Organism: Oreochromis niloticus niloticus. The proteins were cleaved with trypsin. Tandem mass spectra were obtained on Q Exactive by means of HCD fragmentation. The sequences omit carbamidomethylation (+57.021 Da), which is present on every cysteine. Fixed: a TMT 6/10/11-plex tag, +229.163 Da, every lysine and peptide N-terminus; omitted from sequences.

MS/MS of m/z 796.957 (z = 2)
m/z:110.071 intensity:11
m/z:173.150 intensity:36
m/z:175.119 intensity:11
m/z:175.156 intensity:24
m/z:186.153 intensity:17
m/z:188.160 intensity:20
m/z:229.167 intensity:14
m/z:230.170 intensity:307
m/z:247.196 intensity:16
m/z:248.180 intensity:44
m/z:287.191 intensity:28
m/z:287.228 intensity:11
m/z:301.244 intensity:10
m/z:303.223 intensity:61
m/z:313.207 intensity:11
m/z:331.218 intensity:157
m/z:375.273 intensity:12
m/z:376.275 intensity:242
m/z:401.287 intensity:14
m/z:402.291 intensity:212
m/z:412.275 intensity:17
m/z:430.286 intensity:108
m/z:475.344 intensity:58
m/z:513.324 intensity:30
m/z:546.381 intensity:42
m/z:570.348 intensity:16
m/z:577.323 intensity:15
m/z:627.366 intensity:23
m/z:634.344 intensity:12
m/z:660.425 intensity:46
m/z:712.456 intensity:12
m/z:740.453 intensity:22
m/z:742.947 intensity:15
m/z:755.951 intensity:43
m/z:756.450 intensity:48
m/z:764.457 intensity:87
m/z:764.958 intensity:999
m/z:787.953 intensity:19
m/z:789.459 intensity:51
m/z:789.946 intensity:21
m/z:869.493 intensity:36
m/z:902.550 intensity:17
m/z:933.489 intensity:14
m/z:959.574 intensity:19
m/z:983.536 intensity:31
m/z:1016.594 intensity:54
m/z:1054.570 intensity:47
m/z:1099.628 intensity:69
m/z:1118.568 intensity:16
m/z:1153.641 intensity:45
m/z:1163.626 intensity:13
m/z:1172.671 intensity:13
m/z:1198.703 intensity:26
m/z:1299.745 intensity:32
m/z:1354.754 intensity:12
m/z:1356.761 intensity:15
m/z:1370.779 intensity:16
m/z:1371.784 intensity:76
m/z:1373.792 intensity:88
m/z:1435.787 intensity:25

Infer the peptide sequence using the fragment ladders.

With a charge of 2+, the precursor at m/z 796.957 amounts to 1591.899 Da as a neutral molecule.

For the y series, read from the C-terminus and start from water plus a proton (19.018):
y1 376.275: +357.257 = K(+229.16)
y2 475.344: +99.069 = V
y3 546.381: +71.037 = A
y4 660.425: +114.044 = N
y5 789.459: +129.034 = E
y6 902.550: +113.091 = L/I
y7 959.574: +57.024 = G
y8 1016.594: +57.020 = G
y9 1163.626: +147.032 = M(+15.99)
Delta mass, final y ion to intact peptide (MH+): 429.28 = a gap that fits L/I + S, or T + V, after taking off the terminal +229.16 (order open)

Starting from a proton (1.007), the b series reads from the N-terminus:
b1 331.218: +330.211 = T with the terminal +229.16
b2 430.286: +99.068 = V
b3 577.323: +147.037 = M(+15.99)
b4 634.344: +57.021 = G
b? 933.489: +299.145 = a gap that fits L/I + W (order open)
b? 1118.568: +185.079 = a gap that fits A + N, or G + Q (order open)
(MH+ - H2O) less the final b ion: 456.33 = a gap that fits K(+229.16) + V (order open)

This spectrum was matched to TVM[+15.9949]GGLENAVK, which has a computed mass of 1591.901 Da. Telling L from I takes more than these masses.

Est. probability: 0.99
Matched peaks: 376.275 [y_1 +K]; 475.344 [y_2 +V]; 546.381 [y_3 +A]; 660.425 [y_4 +N]; 789.459 [y_5 +E]; 902.550 [y_6 +L]; 959.574 [y_7 +G]; 1016.594 [y_8 +G]; 1163.626 [y_9 +M[+15.9949]]; 331.218 [b_1 +T]; 430.286 [b_2 +V]; 577.323 [b_3 +M[+15.9949]]; 634.344 [b_4 +G]; 933.489 [b_7 +GLE]; 1118.568 [b_9 +NA]; 1099.628 [y_9-CH4SO]; 1198.703 [y_10-CH4SO]; 412.275 [b_2-H2O]; 513.324 [b_3-CH4SO]; 570.348 [b_4-CH4SO]; 627.366 [b_5-CH4SO]; 740.453 [b_6-CH4SO]; 869.493 [b_7-CH4SO]; 983.536 [b_8-CH4SO]; 1054.570 [b_9-CH4SO]; 1153.641 [b_10-CH4SO]; 303.223 [a_1]; 402.291 [a_2]; 764.958 [prec-CH4SO++]; 787.953 [prec-H2O++]; 230.170 [cleaved tag]